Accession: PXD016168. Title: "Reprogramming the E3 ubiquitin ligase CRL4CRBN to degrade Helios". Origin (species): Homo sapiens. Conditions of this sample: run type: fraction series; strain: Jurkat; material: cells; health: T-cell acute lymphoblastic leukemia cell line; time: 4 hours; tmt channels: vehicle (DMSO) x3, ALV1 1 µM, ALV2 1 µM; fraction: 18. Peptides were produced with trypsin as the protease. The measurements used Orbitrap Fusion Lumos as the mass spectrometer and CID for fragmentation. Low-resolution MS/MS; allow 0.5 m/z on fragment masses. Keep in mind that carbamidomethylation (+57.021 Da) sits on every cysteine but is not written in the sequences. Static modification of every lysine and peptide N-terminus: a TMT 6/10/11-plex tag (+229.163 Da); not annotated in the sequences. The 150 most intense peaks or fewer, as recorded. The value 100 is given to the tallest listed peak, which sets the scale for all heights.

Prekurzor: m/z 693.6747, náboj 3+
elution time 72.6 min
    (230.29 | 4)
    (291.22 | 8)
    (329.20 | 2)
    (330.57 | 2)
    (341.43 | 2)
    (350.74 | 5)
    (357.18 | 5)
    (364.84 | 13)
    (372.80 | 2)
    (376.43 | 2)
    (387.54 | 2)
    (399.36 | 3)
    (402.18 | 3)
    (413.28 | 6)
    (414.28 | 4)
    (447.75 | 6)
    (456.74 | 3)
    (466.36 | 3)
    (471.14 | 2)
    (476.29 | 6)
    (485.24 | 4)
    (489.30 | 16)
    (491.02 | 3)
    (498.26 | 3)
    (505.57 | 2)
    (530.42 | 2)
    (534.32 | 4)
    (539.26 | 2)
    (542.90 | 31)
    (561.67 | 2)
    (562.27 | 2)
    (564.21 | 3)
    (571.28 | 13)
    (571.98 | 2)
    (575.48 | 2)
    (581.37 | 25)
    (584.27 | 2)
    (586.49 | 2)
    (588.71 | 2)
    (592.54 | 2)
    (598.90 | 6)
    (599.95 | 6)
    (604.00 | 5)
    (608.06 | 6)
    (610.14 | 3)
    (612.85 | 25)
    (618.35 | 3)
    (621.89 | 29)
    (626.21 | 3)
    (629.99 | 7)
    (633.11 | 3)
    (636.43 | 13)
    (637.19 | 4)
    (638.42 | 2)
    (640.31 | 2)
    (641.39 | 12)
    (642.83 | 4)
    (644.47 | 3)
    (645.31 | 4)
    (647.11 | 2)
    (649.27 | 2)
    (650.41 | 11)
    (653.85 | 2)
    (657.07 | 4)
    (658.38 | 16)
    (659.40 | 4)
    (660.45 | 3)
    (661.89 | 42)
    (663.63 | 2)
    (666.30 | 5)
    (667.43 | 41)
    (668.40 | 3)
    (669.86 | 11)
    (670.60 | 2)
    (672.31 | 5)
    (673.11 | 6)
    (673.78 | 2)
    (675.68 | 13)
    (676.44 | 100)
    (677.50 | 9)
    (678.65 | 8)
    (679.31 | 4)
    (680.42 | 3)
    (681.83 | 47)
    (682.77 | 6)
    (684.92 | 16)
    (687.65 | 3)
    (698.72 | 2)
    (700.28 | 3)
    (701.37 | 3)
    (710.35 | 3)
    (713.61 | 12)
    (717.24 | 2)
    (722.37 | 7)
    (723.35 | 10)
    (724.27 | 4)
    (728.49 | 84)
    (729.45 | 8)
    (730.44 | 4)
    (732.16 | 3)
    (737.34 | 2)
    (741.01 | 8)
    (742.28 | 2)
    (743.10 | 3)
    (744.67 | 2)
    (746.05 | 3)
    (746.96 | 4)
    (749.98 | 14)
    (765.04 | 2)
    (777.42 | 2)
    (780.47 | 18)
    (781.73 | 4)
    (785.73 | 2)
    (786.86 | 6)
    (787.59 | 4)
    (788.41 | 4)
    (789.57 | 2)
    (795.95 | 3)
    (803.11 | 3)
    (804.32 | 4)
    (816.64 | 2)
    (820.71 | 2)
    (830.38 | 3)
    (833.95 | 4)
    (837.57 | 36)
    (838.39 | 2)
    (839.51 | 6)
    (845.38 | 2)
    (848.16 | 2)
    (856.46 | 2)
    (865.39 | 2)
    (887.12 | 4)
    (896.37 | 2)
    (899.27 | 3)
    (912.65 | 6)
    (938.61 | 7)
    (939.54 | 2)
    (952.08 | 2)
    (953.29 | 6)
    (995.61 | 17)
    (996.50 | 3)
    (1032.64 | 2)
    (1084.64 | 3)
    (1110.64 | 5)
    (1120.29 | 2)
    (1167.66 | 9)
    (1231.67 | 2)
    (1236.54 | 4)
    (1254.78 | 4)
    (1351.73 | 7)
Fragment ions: 489.30 y4, 636.43 y5 +F, 723.35 y6 +S, 780.47 y7 +G, 837.57 y8 +G, 938.61 y9 +T, 995.61 y10 +G, 1110.64 y11 +N[Deamidated], 1167.66 y12 +G, 1351.73 y14 +PS, 676.44 y14 2+, 749.98 y15 2+ +F, 466.36 b2 +VH, 581.37 b3 +D, 291.22 b3 2+, 728.49 b4 +F, 364.84 b4 2+, 1084.64 b8, 542.90 b8 2+, 571.28 b9 2+ +G, 621.89 b10 2+ +T, 650.41 b11 2+ +G, 667.43 y14-H2O 2+, 741.01 y15-H2O 2+, 612.85 b10-H2O 2+, 641.39 b11-H2O 2+, 669.86 b12-H2O 2+, 713.61 b13-H2O 2+, 724.27 y6 isotope, 729.45 b4 isotope, 838.39 y8 isotope, 939.54 y9 isotope, 996.50 y10 isotope
Possible peptides:
1) VHDFPSGN[Deamidated]GTGGSFSLNR, probability 99%
Modified residues: deamidation on N8
Molecular formula: C87[13C]4H136N25[15N]O30
Calculated mass: 2078.0020 Da
Explained intensity: 54%
Cleavages seen: 12 of 17
Organism: Homo sapiens
Precursor neutral mass: 2078.002 Da